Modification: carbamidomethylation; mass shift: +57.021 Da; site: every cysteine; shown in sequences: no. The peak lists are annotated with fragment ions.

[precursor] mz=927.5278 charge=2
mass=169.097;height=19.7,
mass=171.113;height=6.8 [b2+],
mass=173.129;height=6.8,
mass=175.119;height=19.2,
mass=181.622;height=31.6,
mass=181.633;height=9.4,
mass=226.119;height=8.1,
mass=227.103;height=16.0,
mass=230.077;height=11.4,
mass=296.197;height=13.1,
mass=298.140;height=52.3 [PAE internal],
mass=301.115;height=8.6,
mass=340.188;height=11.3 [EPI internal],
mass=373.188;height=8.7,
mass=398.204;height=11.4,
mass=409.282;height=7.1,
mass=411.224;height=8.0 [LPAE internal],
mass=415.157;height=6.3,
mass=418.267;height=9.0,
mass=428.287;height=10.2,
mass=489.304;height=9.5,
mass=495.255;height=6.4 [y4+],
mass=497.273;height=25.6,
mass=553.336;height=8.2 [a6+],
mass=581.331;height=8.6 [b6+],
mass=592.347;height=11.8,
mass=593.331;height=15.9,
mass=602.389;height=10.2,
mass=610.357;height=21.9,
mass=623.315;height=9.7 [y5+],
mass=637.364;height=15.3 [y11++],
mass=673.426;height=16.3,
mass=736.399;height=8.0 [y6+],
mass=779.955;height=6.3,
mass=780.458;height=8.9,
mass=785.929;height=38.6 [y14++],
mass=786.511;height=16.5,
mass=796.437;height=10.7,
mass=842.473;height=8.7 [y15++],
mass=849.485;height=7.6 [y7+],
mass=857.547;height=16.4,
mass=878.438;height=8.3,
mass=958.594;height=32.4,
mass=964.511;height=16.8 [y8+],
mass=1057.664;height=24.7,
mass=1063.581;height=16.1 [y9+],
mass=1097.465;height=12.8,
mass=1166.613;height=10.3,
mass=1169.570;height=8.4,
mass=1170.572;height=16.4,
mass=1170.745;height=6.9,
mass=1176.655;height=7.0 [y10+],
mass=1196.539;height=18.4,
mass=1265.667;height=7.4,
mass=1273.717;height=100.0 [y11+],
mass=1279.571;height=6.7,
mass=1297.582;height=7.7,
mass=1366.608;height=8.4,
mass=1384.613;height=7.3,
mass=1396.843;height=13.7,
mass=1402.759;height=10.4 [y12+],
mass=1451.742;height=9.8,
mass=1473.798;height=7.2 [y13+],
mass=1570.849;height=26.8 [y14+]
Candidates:
- GLLPAEPIVDILQYGQK | very high, 99%
Mass error: +6.0 ppm
Intensity explained: 40%
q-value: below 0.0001
Probably mixed in: NDANPETHAFVTSPEIVTALAIAGTLK, 3+, precursor 927.49. Ions: b2+ 230.077, b3+ 301.115, b4+ 415.157, y4+ 418.267, y5+ 489.304, y6+ 602.389, y7+ 673.426, y8+ 786.511, y9+ 857.547, y10+ 958.594, y11+ 1057.664, b10+ 1097.465, y12+ 1170.745, b11+ 1196.539, b12+ 1297.582, b13+ 1384.613, y14+ 1396.843

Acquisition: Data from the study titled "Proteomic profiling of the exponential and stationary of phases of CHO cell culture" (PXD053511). Source species: Cricetulus griseus. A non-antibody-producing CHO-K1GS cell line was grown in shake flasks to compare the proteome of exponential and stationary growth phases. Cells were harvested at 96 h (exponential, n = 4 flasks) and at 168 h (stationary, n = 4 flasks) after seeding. Experimental condition: strain: CHO-K1GS (non-antibody producing); material: cell pellet; medium: CD FortiCHO with 4 mM L-glutamine; treatment: cycloheximide before harvest; dose: 100 µg/ml for 5 min; time: 96 h (exponential phase). The digesting enzyme was trypsin. Spectra from Orbitrap Eclipse, fragmentation method HCD.